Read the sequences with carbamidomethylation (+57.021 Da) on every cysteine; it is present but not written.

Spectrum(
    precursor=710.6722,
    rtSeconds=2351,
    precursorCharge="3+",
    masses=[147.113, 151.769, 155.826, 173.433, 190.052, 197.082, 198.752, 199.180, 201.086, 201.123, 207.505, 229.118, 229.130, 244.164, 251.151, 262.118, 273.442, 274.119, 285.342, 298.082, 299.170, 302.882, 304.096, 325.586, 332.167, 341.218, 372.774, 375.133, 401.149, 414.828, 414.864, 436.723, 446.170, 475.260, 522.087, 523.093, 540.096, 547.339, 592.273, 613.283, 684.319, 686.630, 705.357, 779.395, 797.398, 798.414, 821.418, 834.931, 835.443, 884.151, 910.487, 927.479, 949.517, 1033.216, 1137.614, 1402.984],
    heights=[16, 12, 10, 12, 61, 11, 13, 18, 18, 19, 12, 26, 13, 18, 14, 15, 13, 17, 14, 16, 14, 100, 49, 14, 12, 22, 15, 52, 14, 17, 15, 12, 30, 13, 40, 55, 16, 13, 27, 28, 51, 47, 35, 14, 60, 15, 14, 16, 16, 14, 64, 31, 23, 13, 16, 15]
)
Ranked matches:
1) (ac)-M(ox)NAAAEAEFNILLATDSYK (0.99)
Monoisotopic mass: 2128.9987 Da
Intensity explained: 34%
Bond coverage: 10 of 18
Protein: Nicotinamide phosphoribosyltransferase (Nampt, Q99KQ4)
Annotation: 147.11 is y(1), 190.05 is b(1), 304.10 is b(2), 341.22 is int NIL, 375.13 is b(3), 446.17 is b(4), 613.28 is y(5), 684.32 is y(6), 779.40 is y(7)-H2O, 797.40 is y(7), 910.49 is y(8), 1137.61 is y(10)

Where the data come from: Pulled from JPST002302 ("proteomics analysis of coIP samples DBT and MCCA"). organism=Mus musculus. The sample: genotype: wild type; treatment: IgG control pull-down. The protease used was trypsin. The spectra come from Q Exactive, and fragmentation was by HCD.